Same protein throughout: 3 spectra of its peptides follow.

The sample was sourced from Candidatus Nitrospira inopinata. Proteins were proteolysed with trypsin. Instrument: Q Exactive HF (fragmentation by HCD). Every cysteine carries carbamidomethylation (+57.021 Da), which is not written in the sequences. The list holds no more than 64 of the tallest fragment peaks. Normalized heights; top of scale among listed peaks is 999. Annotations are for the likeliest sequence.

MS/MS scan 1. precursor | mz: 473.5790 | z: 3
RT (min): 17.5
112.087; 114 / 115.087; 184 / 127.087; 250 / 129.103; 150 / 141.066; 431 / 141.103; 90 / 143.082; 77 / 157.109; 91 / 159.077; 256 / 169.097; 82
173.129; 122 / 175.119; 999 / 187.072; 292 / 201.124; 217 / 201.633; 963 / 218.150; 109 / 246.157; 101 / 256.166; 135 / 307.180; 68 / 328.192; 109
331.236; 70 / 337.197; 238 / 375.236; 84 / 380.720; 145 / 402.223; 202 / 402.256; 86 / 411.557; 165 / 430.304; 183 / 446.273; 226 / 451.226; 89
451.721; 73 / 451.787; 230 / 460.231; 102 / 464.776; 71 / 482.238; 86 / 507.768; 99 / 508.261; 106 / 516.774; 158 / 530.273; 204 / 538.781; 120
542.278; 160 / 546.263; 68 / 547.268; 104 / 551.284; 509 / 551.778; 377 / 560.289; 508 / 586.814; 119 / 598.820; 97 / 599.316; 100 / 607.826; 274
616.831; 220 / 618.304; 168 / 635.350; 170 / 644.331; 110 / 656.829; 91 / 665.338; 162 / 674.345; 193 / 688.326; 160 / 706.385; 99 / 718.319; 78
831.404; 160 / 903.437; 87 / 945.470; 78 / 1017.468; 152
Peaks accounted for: 175.119 y1 +R, 402.256 y3 +AR, 201.633 y3²⁺, 337.197 y5²⁺ +RD, 460.231 y7²⁺ +MD, 516.774 y8²⁺ +I, 560.289 y9²⁺ +S, 616.831 y10²⁺ +L, 411.557 y10³⁺, 674.345 y11²⁺ +D, 187.072 b2 +AD, 451.721 b8²⁺, 1017.468 b9 +D, 157.109 y1-H2O, 328.192 y5-H2O²⁺, 451.226 y7-H2O²⁺, 507.768 y8-H2O²⁺, 508.261 y8-NH3²⁺, 551.284 y9-H2O²⁺, 551.778 y9-NH3²⁺, 607.826 y10-H2O²⁺, 665.338 y11-H2O²⁺, 159.077 a2, 173.129 int(LS-CO), 201.124 int(LS), 112.087 imm. R-NH3
Peptide call: ADLSIMDRDARR
Assignment confidence: secure, 99%

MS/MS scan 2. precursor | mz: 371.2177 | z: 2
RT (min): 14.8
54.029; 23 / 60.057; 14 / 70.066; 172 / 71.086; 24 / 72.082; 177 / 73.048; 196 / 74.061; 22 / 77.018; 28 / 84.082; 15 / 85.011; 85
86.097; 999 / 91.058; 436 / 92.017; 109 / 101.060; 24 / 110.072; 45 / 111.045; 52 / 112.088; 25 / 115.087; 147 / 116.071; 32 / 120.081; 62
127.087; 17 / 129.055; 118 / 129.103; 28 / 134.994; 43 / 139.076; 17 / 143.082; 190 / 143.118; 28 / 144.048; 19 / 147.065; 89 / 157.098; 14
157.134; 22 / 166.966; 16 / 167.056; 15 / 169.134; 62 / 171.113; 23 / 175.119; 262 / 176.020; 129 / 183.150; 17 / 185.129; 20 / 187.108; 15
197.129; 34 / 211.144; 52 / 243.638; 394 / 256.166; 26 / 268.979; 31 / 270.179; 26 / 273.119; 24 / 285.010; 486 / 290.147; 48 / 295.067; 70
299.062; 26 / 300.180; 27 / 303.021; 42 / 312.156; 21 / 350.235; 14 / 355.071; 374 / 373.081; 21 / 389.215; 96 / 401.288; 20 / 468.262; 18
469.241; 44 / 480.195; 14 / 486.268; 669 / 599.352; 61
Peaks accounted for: 175.119 y1 +R, 290.147 y2 +D, 389.215 y3 +V, 486.268 y4 +P, 243.638 y4²⁺, 599.352 y5 +L, 300.180 y5²⁺, 143.082 b2 +AA, 256.166 b3 +L, 273.119 y2-NH3, 468.262 y4-H2O, 469.241 y4-NH3, 115.087 a2, 157.134 int(AL-CO), 169.134 int(PV-CO), 183.150 int(LP-CO), 185.129 int(AL), 197.129 int(PV), 211.144 int(LP), 312.156 int(PVD), 70.066 imm. P, 72.082 imm. V, 86.097 imm. L/I, 112.088 imm. R-NH3
Peptide call: AALPVDR
Assignment confidence: probable, 95%

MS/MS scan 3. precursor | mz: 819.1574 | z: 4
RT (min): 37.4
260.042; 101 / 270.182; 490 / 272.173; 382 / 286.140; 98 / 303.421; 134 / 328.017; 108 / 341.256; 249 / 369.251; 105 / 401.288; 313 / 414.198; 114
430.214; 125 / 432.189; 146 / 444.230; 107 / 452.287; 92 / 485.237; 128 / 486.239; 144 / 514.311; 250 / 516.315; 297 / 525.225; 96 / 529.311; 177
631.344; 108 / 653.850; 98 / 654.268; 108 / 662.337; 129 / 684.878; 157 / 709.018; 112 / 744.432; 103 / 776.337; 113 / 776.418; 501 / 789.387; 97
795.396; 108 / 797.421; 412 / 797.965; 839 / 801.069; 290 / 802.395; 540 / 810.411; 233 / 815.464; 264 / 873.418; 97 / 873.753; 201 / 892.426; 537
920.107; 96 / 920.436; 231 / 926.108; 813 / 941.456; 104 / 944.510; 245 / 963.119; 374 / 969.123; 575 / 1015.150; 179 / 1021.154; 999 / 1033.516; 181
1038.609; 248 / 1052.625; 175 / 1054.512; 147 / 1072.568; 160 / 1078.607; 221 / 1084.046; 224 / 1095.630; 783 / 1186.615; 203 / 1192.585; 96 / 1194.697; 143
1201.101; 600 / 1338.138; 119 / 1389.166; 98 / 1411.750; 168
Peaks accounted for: 401.288 y3 +LLR, 516.315 y4 +D, 631.344 y5 +D, 744.432 y6 +I, 815.464 y7 +A, 944.510 y8 +E, 1072.568 y9 +Q, 1186.615 y10 +N, 662.337 y11²⁺ +H, 941.456 y16²⁺, 1033.516 y18²⁺ +AI, 1084.046 y19²⁺ +T, 1201.101 y21²⁺ +PH, 801.069 y21³⁺, 1338.138 y24²⁺ +GGC, 892.426 y24³⁺, 926.108 y25³⁺ +T, 969.123 y26³⁺ +E, 1021.154 y28³⁺ +GV, 270.182 b3 +IVG, 369.251 b4 +V, 873.418 b9, 920.107 b26³⁺, 1192.585 y21-NH3²⁺, 341.256 a4, 286.140 int(GVE), 920.436 b26³⁺ iso1
Peptide call: IVGVETGGCPHTAIREDASHNQEAIDDLLR
Assignment confidence: secure, 99%

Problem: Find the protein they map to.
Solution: Urease accessory protein UreG (ureG, A0A0S4KW19).

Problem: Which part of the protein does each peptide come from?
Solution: AALPVDR (77-83), IVGVETGGCPHTAIREDASHNQEAIDDLLR (84-113), ADLSIMDRDARR (181-192).

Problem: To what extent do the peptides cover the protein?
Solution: 21%, that is 49 of 228 residues.